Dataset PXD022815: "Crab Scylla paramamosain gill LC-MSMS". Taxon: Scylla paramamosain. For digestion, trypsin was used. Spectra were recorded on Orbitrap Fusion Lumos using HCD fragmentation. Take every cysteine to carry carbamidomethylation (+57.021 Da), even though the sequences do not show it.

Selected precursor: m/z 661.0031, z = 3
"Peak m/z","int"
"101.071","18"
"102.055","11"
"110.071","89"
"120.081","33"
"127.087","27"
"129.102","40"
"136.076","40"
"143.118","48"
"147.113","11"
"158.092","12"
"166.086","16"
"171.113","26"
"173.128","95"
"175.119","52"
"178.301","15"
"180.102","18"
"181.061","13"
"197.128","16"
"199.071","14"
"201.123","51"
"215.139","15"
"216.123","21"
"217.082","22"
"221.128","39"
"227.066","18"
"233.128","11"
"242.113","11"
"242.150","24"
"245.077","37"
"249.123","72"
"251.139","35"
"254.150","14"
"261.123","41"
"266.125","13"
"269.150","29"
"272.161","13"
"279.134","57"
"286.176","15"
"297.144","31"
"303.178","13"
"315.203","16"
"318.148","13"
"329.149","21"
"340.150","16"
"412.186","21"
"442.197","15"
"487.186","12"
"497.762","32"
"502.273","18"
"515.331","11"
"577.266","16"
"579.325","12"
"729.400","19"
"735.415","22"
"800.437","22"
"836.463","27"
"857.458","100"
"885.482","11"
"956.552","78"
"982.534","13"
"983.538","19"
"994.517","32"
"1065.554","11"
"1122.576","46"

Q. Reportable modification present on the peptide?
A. Yes, the peptide carries oxidation on M4.

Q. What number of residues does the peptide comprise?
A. Length: 19 residues.

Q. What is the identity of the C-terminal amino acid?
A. R, that is, arginine.

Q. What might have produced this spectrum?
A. EDLM(ox)GLAIGAHGANIQQAR
Match probability: 99%
Runners-up: none found

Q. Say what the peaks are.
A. 175.12 [y1], 502.27 [y4], 729.40 [y6], 800.44 [y7], 857.46 [y8], 994.52 [y9], 497.76 [y9^2], 1065.55 [y10], 1122.58 [y11], 245.08 [b2], 158.09 [y1-NH3], 227.07 [b2-H2O], 340.15 [b3-H2O], 487.19 [b4-H2O], 102.06 [a1], 217.08 [a2], 242.15 [internal GLA], 266.13 [internal GAH], 318.15 [internal LM(ox)G], 101.07 [immonium Q], 110.07 [immonium H]

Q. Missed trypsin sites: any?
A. No missed cleavages.